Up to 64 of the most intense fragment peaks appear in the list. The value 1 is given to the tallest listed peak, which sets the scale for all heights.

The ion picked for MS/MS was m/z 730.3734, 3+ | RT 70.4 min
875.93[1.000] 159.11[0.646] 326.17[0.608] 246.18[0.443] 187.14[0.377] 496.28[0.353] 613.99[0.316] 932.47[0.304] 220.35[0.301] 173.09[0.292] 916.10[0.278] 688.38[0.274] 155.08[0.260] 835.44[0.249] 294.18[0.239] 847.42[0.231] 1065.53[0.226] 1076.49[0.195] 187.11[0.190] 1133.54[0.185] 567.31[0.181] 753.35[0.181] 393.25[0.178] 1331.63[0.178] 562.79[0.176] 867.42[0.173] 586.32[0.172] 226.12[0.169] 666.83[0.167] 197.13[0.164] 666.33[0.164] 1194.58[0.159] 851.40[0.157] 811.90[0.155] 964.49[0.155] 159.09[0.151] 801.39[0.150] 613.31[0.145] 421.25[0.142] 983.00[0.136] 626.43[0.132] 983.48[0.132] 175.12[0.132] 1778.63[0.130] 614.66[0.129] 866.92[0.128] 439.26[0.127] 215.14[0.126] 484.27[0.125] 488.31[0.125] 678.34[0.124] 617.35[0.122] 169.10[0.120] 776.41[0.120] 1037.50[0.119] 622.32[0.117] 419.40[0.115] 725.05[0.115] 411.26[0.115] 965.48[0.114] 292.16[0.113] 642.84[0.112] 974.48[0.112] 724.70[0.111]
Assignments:
ion	m/z
y2 +VK	246.18
y4 +LE	488.31
y5 +E	617.35
y6 +A	688.38
y7 +F	835.44
y8 +E	964.49
y9 +T	1065.53
y10 +E	1194.58
y11 +H	1331.63
y11²⁺	666.33
y13²⁺ +YK	811.90
y14²⁺ +A	847.42
y15²⁺ +G	875.93
y16²⁺ +L	932.47
y17²⁺ +T	983.00
b3 +(pyro)-QLT	326.17
b4 +L	439.26
b5 +G	496.28
b6 +A	567.31
b10²⁺	562.79
b11²⁺ +T	613.31
b15²⁺	851.40
y15-H2O²⁺	866.92
y15-NH3²⁺	867.42
y17-NH3²⁺	974.48
b4-H2O	421.25
a2	197.13
a4	411.26
precursor-NH3³⁺	724.70
internal-LT-CO	187.14
internal-LT	215.14
internal-YK	292.16
y11²⁺ iso1	666.83
Best match: (pyro)-QLTLGAYKHETEFAELEVK [99%]
Precursor error: -3.1 ppm | Matched intensity: 56% | Taxon: Homo sapiens | Observed mass: 2188.098 Da | Order not shown by the fragments: Q1-L2, Y7-K8, L16-E17, V18-K19

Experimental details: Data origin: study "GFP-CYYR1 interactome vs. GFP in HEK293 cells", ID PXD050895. In terms of species, the sample is from Homo sapiens. GFP-Trap pull-down from transfected HEK293 lysates, on-bead trypsin/LysC digestion, C18 StageTip desalting; nanoLC (50 cm C18, 91 min gradient) on Q Exactive HF-X, data-dependent top-20 HCD, label-free quantification. Sample details: strain: HEK293; material: cell lysate; extract: GFP-Trap affinity pull-down. Digested with trypsin. The measurements used Q Exactive HF-X as the mass spectrometer and HCD for fragmentation.